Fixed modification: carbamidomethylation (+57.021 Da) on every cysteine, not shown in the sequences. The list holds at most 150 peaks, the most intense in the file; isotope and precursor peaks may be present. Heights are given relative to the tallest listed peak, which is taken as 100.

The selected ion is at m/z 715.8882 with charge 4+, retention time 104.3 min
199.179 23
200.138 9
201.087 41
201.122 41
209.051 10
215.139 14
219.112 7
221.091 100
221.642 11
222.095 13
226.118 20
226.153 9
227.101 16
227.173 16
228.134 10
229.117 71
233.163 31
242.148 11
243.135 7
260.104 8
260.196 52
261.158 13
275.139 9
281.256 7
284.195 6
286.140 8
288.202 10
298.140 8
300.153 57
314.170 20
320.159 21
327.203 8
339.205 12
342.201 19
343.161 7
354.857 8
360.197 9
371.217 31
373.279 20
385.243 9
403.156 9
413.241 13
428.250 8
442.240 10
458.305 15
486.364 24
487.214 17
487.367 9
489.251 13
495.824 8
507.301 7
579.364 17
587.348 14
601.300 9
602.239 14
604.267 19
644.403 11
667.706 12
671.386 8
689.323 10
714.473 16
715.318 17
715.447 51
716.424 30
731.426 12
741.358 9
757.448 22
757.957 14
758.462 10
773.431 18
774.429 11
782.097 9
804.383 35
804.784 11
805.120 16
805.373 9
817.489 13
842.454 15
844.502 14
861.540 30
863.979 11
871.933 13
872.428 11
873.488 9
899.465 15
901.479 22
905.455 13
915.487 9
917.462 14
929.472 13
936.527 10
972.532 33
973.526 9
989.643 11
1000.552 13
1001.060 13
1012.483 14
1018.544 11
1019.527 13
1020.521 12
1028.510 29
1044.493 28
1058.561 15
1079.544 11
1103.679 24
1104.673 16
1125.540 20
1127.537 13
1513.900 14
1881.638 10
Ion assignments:
260.20	y2 +LK
373.28	y3 +I
486.36	y4 +I
861.54	y7 +FLD
989.64	y8 +K
1103.68	y9 +N
644.40	y11(2+) +AL
1513.90	y13 +PE
757.45	y13(2+)
936.53	y16(2+) +KDD
1000.55	y18(2+) +GA
804.78	y22(3+)
221.09	b2 +GY
320.16	b3 +V
286.14	internal-LDG
298.14	internal-PEA
300.15	internal-VEA
314.17	internal-EAL
342.20	internal-LLD
413.24	internal-VEAL
222.10	b2+i
487.37	y4+i
805.12	y22(3+)+i
1001.06	y18(2+)+i
1104.67	y9+i
Sequence: GYVEALLDGAKDDPEALNKFLDIILK (confident, 99%)
Modified residues: none; Calculated mass: 2859.5270 Da; Error: -1.1 ppm; Explained intensity: 30%; Bonds covered: 13 of 25; Protein match: histidine kinase (NITMOv2_0714, A0A0K2G890); Location: 391-416; Taxon: Nitrospira moscoviensis; Order taken from the database: G1-Y2, A5-D8, G9-A10, K11-D13, P14-E15, A16-L17, F20-D22, L25-K26

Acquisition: The biological material was derived from Nitrospira moscoviensis. The sample: run type: fraction series; strain: M-1; genome: NZ_CP011801.1; material: cells; medium: NOB mineral salts medium with nitrite; setting: membrane bioreactor, steady state; extract: soluble protein fraction, high pH reversed-phase fractionated; fraction: high pH fraction 8. The proteins had been digested by trypsin. Measurements were performed with Q Exactive as the instrument.